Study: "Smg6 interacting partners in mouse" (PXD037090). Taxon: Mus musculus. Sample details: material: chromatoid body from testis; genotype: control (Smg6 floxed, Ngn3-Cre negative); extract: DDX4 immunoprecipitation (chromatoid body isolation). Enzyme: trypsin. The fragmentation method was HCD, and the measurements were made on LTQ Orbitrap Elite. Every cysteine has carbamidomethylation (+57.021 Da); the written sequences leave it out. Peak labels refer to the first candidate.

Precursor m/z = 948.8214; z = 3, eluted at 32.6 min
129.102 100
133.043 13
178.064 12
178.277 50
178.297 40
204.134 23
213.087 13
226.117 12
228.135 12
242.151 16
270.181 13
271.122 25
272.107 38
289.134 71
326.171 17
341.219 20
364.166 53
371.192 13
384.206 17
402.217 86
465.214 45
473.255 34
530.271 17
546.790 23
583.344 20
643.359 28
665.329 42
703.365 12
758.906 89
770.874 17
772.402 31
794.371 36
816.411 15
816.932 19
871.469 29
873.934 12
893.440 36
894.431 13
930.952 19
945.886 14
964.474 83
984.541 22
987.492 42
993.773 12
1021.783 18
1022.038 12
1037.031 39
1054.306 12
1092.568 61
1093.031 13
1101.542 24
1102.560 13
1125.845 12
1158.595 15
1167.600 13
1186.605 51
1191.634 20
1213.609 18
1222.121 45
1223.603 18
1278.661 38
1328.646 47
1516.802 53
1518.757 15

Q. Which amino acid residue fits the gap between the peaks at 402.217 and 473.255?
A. The step is 71.038; alanine (A) has residue mass 71.037 and matches it.

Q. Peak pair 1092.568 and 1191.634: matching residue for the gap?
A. Subtraction gives 99.066, which matches the residue mass of valine (V) (99.068).

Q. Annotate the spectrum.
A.
ion	m/z
y1-H2O	129.102
a1	133.043
y2	204.134
internal DP	213.087
internal LN	228.135
internal LAG	242.151
b2-H2O	271.122
b2-NH3	272.107
b2	289.134
internal PDL	326.171
y3	364.166
internal AGLE	371.192
b3-H2O	384.206
b3	402.217
y4	465.214
b4	473.255
b5	530.271
y10^2+	546.790
b6	643.359
y6	665.329
y14^2+	758.906
b14^2+	770.874
b7	772.402
y7	794.371
y15^2+	816.411
b8	871.469
y16^2+	873.934
y8	893.440
y17^2+	930.952
y9	964.474
b9	984.541
y18^2+	987.492
y19^2+	1037.031
y10	1092.568
y20-NH3^2+	1093.031
y20^2+	1101.542
y22^2+	1186.605
y11	1191.634
b11	1213.609
y23^2+	1222.121
y24^2+	1278.661
b12	1328.646
y14	1516.802

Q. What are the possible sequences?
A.
  CKLAGLEVLNDDPDLVKAVESLTCGK, almost certain

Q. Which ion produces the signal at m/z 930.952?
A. At m/z 930.952: y17^2+, corresponding to the last 17 residues (NDDPDLVKAVESLTCGK), charge 2+.

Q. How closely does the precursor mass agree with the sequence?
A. By calculation the m/z is 948.8209, which means an error of +0.5 ppm.

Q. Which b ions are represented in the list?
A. b2, b3, b4, b5, b6, b7, b8, b9, b11, b12 and b14.